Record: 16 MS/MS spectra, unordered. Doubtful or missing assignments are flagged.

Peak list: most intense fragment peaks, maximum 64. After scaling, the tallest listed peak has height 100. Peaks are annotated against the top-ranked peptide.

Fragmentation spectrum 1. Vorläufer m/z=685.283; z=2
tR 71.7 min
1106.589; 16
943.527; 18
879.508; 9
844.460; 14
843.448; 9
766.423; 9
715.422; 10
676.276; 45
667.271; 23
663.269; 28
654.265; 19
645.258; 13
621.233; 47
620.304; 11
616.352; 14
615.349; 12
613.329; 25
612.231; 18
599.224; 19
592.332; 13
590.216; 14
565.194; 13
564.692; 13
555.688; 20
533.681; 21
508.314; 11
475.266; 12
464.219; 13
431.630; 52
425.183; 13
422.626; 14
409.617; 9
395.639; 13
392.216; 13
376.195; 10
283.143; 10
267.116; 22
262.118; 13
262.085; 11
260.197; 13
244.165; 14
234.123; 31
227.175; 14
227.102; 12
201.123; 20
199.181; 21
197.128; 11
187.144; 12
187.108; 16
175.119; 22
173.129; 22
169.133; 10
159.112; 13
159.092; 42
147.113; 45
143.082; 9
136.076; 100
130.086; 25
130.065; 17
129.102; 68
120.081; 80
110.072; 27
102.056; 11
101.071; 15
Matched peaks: no assignments
Top hit: no peptide assigned

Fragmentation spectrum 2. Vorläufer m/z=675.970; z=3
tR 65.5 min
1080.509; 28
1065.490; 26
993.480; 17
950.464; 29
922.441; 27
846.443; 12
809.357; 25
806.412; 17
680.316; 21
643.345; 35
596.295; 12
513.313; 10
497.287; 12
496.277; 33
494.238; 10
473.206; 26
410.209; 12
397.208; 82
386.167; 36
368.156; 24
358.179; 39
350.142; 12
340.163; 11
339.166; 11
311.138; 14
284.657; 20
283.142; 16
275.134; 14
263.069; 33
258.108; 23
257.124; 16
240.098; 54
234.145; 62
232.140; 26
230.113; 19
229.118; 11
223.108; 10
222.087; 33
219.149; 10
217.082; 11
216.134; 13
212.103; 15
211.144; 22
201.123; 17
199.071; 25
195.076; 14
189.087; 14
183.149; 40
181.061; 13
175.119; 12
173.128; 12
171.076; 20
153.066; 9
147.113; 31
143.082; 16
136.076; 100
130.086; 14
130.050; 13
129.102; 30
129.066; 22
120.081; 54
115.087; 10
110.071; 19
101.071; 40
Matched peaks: no assignments
Top hit: no reliable match

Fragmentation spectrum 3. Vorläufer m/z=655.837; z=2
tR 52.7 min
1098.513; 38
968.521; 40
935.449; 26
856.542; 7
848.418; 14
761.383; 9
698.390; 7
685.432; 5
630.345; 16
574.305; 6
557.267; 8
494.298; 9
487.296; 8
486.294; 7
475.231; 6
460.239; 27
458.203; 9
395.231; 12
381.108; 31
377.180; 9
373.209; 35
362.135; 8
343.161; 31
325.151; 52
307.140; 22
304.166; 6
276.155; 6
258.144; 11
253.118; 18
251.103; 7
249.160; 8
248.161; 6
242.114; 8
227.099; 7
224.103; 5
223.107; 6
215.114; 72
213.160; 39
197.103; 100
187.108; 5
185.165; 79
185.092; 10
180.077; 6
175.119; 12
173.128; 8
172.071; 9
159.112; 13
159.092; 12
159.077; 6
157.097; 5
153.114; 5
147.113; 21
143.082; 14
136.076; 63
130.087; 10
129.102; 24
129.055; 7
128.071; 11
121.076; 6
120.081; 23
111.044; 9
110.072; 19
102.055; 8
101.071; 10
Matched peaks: no assignments
Top hit: no peptide assigned

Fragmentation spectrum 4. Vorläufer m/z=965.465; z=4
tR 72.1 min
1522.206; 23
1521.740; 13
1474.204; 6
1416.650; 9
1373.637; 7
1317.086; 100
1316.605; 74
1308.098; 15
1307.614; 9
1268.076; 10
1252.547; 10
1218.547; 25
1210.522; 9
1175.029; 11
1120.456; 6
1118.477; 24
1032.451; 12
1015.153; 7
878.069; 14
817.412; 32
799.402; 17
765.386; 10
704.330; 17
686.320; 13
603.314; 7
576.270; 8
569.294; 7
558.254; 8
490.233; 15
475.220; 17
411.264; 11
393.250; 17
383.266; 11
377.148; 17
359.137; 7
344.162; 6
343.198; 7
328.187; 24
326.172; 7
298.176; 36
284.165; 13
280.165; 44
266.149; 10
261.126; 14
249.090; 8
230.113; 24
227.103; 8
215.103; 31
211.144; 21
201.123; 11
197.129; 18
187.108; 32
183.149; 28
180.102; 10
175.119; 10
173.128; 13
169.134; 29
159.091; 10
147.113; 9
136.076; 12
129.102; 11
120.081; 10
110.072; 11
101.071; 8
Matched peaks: no assignments
Top hit: not identified

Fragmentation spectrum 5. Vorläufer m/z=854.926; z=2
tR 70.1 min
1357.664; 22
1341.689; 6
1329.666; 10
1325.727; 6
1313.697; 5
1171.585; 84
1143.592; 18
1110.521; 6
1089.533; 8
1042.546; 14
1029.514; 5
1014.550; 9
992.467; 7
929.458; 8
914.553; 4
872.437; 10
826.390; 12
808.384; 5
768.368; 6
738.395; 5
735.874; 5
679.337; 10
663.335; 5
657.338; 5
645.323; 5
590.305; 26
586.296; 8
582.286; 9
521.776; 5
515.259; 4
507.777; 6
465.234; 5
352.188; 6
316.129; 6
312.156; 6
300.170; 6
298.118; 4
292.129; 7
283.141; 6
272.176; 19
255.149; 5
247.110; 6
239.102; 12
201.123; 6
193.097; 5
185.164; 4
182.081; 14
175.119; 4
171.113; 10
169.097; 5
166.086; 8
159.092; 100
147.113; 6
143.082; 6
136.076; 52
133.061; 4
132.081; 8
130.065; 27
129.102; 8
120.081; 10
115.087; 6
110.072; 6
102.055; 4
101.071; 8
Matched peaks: no assignments
Top hit: unidentified

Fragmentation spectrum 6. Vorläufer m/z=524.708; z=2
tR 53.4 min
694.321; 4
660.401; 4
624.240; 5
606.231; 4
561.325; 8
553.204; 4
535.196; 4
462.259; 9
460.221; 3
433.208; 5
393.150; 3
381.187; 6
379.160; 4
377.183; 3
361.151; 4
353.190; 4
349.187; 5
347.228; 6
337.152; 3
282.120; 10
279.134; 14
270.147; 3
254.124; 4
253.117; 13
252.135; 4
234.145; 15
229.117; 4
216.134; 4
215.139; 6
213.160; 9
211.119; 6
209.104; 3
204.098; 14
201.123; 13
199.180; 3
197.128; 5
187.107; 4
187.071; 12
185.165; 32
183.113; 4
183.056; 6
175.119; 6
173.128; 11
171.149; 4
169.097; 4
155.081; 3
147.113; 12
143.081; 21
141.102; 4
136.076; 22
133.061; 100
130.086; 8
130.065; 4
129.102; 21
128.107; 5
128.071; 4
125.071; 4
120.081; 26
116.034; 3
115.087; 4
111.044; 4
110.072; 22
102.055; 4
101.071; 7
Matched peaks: no assignments
Top hit: unidentified

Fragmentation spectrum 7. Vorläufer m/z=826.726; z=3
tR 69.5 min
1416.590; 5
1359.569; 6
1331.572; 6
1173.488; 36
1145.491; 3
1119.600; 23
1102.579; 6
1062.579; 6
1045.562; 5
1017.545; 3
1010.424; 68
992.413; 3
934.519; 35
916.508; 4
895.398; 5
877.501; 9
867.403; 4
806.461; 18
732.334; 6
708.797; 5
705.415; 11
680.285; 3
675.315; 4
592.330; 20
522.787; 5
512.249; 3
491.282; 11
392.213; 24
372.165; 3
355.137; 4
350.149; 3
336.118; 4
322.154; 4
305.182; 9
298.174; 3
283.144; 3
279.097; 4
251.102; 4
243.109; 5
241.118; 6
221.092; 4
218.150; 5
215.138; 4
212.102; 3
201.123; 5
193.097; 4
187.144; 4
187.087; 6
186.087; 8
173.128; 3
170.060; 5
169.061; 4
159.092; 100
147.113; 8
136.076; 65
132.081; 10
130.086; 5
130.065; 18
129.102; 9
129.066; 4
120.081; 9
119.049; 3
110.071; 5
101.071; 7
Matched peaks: no assignments
Top hit: not identified

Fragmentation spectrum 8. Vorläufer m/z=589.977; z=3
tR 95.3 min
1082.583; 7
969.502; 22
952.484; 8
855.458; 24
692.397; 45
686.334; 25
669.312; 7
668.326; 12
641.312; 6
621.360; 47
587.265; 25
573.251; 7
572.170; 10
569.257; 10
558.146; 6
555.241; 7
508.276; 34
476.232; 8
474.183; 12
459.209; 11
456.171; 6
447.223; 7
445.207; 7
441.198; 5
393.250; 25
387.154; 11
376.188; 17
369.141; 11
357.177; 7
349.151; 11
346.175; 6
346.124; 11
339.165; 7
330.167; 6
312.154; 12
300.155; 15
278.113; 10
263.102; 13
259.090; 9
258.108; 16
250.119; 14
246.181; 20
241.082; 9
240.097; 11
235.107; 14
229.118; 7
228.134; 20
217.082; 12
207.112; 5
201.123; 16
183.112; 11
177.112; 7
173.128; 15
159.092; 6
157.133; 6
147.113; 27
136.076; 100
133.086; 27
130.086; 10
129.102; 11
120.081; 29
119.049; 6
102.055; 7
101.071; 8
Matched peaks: no assignments
Top hit: not identified

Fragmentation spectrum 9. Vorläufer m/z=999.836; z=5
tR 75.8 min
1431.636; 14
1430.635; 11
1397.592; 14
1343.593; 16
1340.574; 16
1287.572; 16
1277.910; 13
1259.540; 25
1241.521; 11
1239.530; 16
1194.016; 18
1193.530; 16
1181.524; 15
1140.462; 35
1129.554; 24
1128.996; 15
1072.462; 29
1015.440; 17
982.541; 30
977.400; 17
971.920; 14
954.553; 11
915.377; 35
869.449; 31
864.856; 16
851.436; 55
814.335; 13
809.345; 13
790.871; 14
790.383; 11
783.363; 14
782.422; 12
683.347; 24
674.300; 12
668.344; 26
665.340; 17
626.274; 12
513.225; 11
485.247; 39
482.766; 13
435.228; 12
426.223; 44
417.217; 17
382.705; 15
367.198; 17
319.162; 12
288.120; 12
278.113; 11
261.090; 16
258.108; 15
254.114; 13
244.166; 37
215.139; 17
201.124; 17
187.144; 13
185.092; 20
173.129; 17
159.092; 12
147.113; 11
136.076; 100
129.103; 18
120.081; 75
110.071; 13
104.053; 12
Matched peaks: no assignments
Top hit: not identified

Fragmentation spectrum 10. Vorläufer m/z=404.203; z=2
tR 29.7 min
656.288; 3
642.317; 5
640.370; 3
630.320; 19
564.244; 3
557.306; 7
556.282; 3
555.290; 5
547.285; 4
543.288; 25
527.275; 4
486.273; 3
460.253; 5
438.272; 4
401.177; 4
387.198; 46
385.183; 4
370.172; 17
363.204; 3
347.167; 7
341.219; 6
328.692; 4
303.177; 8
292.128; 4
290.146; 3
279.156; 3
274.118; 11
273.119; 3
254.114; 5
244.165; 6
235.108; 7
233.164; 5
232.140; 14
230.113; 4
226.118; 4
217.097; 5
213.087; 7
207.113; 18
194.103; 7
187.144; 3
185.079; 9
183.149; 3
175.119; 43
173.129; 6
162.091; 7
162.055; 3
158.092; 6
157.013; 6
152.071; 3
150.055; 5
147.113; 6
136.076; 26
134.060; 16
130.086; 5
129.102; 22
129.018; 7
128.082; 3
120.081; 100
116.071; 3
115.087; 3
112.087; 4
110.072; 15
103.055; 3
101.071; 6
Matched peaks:
- 175.119: y1
- 290.146: y2
- 387.198: y3
- 543.288: y5
- 158.092: y1-17
- 273.119: y2-17
- 370.172: y3-17
- 112.087: imm(R-17)
- 136.076: imm(Y)
Top hit: YTGVPDR
Confidence: 85%
Protein's organism: Drosophila melanogaster

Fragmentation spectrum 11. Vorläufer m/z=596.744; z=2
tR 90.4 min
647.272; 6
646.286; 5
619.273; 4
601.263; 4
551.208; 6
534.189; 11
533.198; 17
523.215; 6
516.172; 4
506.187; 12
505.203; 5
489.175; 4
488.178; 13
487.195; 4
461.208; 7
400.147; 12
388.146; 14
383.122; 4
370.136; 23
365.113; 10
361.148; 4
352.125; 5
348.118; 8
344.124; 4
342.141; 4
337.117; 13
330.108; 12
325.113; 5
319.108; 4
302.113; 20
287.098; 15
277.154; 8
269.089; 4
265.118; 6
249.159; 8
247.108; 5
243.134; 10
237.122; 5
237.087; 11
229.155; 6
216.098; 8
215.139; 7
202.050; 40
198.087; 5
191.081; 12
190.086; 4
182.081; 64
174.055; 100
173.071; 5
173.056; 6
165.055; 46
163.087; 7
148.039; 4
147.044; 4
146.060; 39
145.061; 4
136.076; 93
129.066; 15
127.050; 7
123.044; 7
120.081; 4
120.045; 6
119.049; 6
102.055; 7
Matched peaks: no assignments
Top hit: none found

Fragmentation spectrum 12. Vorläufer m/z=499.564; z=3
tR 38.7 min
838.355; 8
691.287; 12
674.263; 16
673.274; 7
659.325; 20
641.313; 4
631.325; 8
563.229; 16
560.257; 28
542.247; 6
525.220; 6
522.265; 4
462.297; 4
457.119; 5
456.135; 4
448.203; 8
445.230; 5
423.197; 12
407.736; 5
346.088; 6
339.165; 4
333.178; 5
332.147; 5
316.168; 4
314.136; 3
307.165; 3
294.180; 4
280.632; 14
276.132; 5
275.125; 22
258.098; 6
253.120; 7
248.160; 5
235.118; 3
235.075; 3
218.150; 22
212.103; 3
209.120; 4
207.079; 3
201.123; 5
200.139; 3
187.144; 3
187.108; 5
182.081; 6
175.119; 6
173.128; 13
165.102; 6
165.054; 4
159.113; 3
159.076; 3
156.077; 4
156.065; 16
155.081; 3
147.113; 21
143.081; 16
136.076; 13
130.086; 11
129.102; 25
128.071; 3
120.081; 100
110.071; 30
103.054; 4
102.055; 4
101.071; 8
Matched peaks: no assignments
Top hit: unidentified

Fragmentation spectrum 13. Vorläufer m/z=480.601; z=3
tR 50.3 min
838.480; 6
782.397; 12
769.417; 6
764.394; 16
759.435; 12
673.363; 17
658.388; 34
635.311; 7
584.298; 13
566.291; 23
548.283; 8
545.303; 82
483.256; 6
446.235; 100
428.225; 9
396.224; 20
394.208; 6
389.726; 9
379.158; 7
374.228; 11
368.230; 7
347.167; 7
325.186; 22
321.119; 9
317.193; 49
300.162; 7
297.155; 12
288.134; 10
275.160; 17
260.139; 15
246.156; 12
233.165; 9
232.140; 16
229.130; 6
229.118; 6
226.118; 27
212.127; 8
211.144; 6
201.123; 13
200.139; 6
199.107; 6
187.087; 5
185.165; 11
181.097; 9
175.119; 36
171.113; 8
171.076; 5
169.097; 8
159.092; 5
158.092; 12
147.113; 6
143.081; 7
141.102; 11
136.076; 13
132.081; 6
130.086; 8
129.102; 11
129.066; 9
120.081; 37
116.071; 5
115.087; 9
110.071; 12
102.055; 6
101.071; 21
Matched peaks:
- 175.119: y1
- 246.156: y2
- 317.193: y3
- 446.235: y4
- 545.303: y5
- 658.388: y6
- 782.397: b8
- 158.092: y1-17
- 229.130: y2-17
- 428.225: y4-18
- 764.394: b8-18
- 115.087: internal AA-28
- 143.081: internal AA
- 200.139: internal AK
- 201.123: internal VE-28
- 229.118: internal VE
- 101.071: imm(Q)
- 102.055: imm(E)
Top hit: (pyro)-QLADATAKLVEAAR
Confidence: 90%
Protein's organism: Drosophila melanogaster

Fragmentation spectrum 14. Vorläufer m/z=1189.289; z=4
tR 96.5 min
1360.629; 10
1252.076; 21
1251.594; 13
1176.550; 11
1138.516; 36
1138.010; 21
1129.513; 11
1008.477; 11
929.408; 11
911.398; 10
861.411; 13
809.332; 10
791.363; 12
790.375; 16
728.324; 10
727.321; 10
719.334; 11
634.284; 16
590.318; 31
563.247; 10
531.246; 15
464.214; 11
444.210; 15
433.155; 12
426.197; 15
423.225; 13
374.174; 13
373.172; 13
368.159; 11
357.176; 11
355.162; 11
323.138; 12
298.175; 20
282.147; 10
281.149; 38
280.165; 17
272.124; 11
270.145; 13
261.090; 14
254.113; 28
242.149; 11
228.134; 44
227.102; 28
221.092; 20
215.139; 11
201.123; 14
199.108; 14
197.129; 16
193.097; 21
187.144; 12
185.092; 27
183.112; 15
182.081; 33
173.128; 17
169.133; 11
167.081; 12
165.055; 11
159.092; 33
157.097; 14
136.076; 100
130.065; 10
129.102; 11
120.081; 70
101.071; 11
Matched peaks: no assignments
Top hit: unidentified

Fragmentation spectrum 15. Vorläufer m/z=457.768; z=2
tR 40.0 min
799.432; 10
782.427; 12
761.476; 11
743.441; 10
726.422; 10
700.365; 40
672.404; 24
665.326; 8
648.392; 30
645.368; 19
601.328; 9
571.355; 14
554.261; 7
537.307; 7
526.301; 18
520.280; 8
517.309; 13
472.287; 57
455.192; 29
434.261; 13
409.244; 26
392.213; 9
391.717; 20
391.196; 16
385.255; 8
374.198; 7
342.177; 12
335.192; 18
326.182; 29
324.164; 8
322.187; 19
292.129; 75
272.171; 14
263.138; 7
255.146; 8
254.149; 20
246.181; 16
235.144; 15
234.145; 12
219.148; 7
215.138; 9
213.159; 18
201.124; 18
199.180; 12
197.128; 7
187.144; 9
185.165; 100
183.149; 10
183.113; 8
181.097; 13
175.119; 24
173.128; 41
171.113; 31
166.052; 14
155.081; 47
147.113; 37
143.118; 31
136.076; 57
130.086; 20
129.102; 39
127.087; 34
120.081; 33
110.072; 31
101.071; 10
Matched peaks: no assignments
Top hit: unidentified

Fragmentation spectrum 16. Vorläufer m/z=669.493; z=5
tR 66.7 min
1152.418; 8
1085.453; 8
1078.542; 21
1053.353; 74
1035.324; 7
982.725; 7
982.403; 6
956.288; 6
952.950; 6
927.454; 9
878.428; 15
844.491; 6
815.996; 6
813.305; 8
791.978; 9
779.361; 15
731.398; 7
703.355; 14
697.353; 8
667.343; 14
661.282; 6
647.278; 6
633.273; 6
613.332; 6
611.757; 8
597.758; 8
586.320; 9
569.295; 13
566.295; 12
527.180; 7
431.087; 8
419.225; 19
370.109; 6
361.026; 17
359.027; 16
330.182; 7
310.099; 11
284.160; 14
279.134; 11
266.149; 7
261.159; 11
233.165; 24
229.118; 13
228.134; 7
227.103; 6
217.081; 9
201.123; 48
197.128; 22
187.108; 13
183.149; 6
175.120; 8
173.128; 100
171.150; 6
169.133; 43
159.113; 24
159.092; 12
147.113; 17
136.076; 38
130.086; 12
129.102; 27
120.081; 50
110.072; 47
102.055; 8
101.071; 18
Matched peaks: no assignments
Top hit: no reliable match

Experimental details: organism=Drosophila melanogaster. Protease used: trypsin. Instrument = Q Exactive; fragmentation = HCD.